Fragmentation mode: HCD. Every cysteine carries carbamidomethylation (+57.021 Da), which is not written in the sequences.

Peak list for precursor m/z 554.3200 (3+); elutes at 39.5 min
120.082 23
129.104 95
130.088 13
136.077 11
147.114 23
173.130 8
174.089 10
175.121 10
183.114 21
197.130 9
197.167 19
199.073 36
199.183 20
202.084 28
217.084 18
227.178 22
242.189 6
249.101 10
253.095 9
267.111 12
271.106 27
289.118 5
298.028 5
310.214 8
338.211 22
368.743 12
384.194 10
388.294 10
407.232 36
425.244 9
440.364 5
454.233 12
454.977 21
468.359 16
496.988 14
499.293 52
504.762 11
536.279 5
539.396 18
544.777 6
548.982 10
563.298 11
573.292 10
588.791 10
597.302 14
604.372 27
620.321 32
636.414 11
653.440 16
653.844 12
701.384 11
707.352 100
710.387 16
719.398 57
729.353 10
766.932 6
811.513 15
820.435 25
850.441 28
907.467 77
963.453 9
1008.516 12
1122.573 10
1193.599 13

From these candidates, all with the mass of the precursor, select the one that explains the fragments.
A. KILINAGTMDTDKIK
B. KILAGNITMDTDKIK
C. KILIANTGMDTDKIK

Answer: C
A count of matched b and y ions gives 17 for A, 11 for B and 20 for C.

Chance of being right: 99%
Annotated peaks:
129.104: y1-H2O
907.467: y8
719.398: y6
850.441: y7
604.372: y5
147.114: y1
539.396: b5
653.440: b6
710.387: y13²⁺
468.359: b4
811.513: b8
597.302: y11²⁺
130.088: y1-NH3
1193.599: y11
1008.516: y9
368.743: b7-H2O²⁺
454.233: y8²⁺
653.844: y12²⁺
504.762: y9²⁺
636.414: b6-NH3
701.384: b13²⁺
388.294: y3
588.791: y11-NH3²⁺
242.189: b2
766.932: y14²⁺
440.364: a4